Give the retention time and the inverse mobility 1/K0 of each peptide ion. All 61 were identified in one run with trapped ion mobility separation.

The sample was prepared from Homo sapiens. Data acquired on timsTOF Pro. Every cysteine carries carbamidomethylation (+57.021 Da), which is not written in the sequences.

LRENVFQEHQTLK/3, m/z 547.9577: 31.6 min, 1/K0 0.837
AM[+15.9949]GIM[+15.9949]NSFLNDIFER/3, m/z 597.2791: 76.5 min, 1/K0 0.840
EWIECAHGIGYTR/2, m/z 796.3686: 46.6 min, 1/K0 1.052
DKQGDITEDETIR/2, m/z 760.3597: 30.6 min, 1/K0 0.997
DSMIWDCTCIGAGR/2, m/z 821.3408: 65.1 min, 1/K0 1.037
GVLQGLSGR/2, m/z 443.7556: 38.1 min, 1/K0 0.801
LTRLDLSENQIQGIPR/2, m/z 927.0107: 77.5 min, 1/K0 1.131
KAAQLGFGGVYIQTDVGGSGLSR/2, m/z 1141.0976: 68.2 min, 1/K0 1.278
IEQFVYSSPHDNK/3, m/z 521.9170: 33.7 min, 1/K0 0.833
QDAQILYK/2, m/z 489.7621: 31.7 min, 1/K0 0.841
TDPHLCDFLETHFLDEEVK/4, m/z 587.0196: 78.7 min, 1/K0 0.886
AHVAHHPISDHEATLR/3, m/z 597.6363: 16.3 min, 1/K0 0.861
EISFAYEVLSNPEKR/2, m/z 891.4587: 63.2 min, 1/K0 1.145
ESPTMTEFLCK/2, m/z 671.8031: 56.4 min, 1/K0 0.955
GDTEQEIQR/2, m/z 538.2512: 17.4 min, 1/K0 0.846
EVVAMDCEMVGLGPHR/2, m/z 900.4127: 56.3 min, 1/K0 1.111
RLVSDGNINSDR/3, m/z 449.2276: 22.2 min, 1/K0 0.767
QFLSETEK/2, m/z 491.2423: 28.4 min, 1/K0 0.862
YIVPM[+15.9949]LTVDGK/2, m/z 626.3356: 60.0 min, 1/K0 0.939
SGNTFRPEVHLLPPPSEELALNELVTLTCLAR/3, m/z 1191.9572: 103.7 min, 1/K0 1.222
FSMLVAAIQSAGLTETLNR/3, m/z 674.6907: 96.3 min, 1/K0 0.960
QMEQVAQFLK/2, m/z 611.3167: 57.0 min, 1/K0 0.960
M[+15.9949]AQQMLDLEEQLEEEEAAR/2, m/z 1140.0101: 73.7 min, 1/K0 1.220
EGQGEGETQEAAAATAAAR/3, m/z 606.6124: 32.6 min, 1/K0 0.894
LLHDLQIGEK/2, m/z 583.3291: 40.1 min, 1/K0 0.904
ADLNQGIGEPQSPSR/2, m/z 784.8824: 36.1 min, 1/K0 1.011
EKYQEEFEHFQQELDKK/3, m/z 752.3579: 52.1 min, 1/K0 0.944
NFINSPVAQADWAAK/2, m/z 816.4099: 63.3 min, 1/K0 1.069
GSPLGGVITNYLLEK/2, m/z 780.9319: 83.3 min, 1/K0 1.040
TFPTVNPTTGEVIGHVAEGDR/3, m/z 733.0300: 61.1 min, 1/K0 0.935
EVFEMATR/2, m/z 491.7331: 39.8 min, 1/K0 0.835
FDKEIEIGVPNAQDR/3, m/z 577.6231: 49.3 min, 1/K0 0.790
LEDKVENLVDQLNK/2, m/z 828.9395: 58.2 min, 1/K0 1.076
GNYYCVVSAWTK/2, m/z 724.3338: 62.3 min, 1/K0 0.990
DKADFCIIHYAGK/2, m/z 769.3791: 45.7 min, 1/K0 1.033
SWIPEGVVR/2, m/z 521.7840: 56.9 min, 1/K0 0.845
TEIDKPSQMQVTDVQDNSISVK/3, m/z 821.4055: 51.0 min, 1/K0 0.982
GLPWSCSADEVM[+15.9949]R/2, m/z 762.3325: 51.5 min, 1/K0 0.987
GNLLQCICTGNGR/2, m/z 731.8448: 51.9 min, 1/K0 0.984
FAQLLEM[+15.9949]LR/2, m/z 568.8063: 64.5 min, 1/K0 0.907
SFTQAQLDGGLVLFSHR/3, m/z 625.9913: 72.5 min, 1/K0 0.905
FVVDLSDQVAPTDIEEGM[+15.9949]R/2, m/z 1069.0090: 72.6 min, 1/K0 1.210
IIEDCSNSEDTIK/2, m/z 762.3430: 28.7 min, 1/K0 1.007
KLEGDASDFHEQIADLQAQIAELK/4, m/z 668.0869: 82.0 min, 1/K0 0.924
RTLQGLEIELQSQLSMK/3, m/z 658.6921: 72.3 min, 1/K0 0.937
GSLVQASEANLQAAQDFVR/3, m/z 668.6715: 74.7 min, 1/K0 0.935
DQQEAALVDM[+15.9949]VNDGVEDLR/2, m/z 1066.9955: 72.5 min, 1/K0 1.198
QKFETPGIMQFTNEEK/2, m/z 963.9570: 56.7 min, 1/K0 1.129
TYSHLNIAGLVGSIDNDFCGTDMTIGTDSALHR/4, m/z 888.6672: 91.3 min, 1/K0 1.000
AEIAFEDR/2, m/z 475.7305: 35.4 min, 1/K0 0.828
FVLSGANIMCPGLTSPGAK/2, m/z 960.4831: 74.6 min, 1/K0 1.136
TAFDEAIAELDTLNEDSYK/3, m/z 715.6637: 93.1 min, 1/K0 0.950
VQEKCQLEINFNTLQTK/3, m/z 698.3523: 54.9 min, 1/K0 0.896
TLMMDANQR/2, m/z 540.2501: 31.3 min, 1/K0 0.864
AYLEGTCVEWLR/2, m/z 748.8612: 68.5 min, 1/K0 1.028
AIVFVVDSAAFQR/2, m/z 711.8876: 74.0 min, 1/K0 1.059
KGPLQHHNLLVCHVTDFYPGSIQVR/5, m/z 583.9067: 57.5 min, 1/K0 0.915
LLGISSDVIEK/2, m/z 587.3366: 60.3 min, 1/K0 0.924
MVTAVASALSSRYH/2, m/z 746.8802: 50.5 min, 1/K0 1.077
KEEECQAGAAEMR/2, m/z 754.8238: 17.4 min, 1/K0 0.976
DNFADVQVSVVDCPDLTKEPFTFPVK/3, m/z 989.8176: 91.6 min, 1/K0 1.034